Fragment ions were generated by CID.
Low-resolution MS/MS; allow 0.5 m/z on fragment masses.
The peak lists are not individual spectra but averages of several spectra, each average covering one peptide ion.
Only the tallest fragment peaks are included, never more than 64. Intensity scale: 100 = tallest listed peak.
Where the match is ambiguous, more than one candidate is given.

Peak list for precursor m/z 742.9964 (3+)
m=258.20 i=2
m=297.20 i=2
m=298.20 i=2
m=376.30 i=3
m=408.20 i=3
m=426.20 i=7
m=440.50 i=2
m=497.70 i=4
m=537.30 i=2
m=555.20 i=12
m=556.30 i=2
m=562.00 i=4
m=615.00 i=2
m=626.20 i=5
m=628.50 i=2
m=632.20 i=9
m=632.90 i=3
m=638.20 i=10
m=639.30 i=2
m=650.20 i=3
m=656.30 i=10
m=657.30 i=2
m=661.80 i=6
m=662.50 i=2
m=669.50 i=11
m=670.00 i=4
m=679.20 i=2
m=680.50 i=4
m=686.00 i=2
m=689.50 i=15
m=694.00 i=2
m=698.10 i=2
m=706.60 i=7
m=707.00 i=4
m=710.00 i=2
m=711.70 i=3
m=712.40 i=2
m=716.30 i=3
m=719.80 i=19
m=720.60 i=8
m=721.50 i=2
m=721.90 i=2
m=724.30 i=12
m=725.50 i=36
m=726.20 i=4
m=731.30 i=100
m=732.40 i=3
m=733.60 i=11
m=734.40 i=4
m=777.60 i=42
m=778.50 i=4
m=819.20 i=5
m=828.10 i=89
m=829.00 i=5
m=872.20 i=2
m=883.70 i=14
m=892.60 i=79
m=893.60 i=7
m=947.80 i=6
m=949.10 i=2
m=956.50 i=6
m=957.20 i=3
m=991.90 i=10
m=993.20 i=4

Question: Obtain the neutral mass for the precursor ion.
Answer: Multiplying (m/z − 1.00728) by 3 gives a neutral mass of 2225.967 Da.

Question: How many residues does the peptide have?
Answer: 19 residues in total.

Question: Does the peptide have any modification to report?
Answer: No modification to report.

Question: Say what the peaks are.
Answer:
426.20  b4-H2O
555.20  b5-H2O
556.30  b5-H2O isotope
562.00  y9++
632.20  y16-H2O+++
638.20  y16+++
656.30  b6-H2O
669.50  y11++
719.80  y12++
777.60  y13++
828.10  y14++
883.70  y15-H2O++
892.60  y15++
956.50  y16++
991.90  y17++

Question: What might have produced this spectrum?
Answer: EDAQETDTSQQDQSPTYRK (confidence 99%)

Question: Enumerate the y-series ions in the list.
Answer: y9, y11, y12, y13, y14, y15, y16 and y17.